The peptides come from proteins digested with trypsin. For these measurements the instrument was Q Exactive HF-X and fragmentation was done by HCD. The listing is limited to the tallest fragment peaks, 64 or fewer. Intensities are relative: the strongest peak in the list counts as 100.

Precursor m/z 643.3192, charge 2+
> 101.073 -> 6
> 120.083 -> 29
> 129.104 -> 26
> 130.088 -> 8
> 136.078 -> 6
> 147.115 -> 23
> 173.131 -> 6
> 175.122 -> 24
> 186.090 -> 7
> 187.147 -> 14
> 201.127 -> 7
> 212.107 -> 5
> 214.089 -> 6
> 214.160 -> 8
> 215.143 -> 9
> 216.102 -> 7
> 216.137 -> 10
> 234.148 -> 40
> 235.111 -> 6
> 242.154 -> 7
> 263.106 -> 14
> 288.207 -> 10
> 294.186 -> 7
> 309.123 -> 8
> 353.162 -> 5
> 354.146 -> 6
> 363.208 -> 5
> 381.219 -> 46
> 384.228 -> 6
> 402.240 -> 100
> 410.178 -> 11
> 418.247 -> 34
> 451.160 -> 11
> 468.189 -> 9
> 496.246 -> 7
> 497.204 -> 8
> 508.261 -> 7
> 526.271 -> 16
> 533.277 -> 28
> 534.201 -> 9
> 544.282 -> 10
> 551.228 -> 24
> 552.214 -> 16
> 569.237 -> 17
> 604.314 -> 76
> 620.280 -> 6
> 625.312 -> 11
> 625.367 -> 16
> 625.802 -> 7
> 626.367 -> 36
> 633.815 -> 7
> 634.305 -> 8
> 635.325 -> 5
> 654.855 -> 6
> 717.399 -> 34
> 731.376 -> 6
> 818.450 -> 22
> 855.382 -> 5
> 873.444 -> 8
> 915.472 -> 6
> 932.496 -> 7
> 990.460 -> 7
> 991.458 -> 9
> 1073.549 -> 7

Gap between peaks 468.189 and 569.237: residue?
Difference 101.048, in line with threonine (T) (residue mass 101.048).

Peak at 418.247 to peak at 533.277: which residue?
A residue mass of 115.027, that of aspartate (D), matches the observed gap of 115.030.

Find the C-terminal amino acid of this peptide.
Residue: arginine (R).

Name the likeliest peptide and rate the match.
[Gln->pyro-Glu]-QGANNTLADGSVR
Reliability: confident

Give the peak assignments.
  604.31 y6+
  717.40 y7+
  418.25 y4+
  533.28 y5+
  175.12 y1+
  551.23 b6-H2O+
  818.45 y8+
  569.24 b6+
  552.21 b6-NH3+
  451.16 b5-NH3+
  468.19 b5+
  932.50 y9+
  101.07 Imm-Q
  354.15 b4+
  915.47 y9-NH3+
  212.11 a3+

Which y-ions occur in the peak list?
y1, y4, y5, y6, y7, y8 and y9.

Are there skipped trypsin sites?
There are none.

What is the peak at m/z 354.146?
The signal at m/z 354.146 corresponds to b4+, namely the first 4 residues (QGAN), charge 1+.